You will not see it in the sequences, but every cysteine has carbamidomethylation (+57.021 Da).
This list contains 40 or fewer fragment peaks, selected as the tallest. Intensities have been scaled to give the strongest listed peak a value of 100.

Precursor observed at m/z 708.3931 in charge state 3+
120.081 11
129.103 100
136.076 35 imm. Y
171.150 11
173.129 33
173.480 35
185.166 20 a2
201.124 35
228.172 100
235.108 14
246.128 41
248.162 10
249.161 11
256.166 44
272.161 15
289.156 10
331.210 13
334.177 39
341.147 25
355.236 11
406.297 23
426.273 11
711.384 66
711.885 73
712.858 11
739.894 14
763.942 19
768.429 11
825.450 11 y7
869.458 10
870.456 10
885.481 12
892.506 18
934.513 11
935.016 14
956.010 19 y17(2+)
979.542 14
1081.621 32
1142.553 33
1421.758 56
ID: VLTSEELALKDVSLTYVSR
Probability correct: 60%

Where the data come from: Sample from Nitratidesulfovibrio vulgaris str. Hildenborough. Cell pellets freeze-thaw lysed, deoxycholate, DTT/IAA, in-solution trypsin digestion, BSA spike, C18 ziptip desalting; nanoLC C18 120-min gradient, Orbitrap Fusion positive mode, CID MS2 in ion trap, label-free. The sample: strain: Hildenborough DSM 644; material: whole cell pellet; treatment: no sulfamethoxazole; dose: 0 µM; medium: hydrogen, acetate, sulfate; time: day 31, late stationary phase; extract: tryptic digest of crude extract. Cleavage enzyme: trypsin. Peptides were fragmented with HCD and the spectra were recorded on Orbitrap Fusion.